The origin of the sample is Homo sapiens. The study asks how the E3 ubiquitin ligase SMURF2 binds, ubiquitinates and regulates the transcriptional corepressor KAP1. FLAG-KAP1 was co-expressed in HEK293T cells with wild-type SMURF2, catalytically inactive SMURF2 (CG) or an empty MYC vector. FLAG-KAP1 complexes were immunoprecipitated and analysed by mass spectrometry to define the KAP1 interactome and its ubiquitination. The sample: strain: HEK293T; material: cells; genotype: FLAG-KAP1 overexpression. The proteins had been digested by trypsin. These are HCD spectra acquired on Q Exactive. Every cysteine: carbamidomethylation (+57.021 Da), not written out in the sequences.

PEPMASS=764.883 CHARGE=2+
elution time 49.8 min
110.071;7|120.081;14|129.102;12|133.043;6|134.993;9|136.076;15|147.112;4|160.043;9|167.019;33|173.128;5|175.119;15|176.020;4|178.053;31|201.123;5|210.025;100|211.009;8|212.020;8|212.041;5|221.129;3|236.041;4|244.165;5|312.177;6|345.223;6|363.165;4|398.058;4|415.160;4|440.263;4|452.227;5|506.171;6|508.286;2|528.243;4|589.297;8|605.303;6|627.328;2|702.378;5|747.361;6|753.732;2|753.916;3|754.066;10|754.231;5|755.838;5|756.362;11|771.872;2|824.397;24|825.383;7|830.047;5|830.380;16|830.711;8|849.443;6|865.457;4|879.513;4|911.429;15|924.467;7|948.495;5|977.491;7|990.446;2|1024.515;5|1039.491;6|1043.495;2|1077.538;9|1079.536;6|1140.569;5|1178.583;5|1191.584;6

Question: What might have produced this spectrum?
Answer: GLYRDVMLENYR
Chance of being right: 99%

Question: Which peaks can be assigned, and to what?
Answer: 136.076 is imm(Y), 175.119 is y1, 756.362 is prec-NH3²⁺, 1077.538 is b9, 589.297 is y9-H2O²⁺, 924.467 is y7, 825.383 is y6, 605.303 is b5, 1039.491 is y8, 1191.584 is b10, 452.227 is y3, 948.495 is b8, 1178.583 is y9-NH3

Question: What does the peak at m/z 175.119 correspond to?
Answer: The identity of the m/z 175.119 peak is y1: the last residue (R), charge 1+.

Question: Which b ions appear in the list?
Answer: b5, b8, b9 and b10.

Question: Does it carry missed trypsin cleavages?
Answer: Uncut after R4; total 1.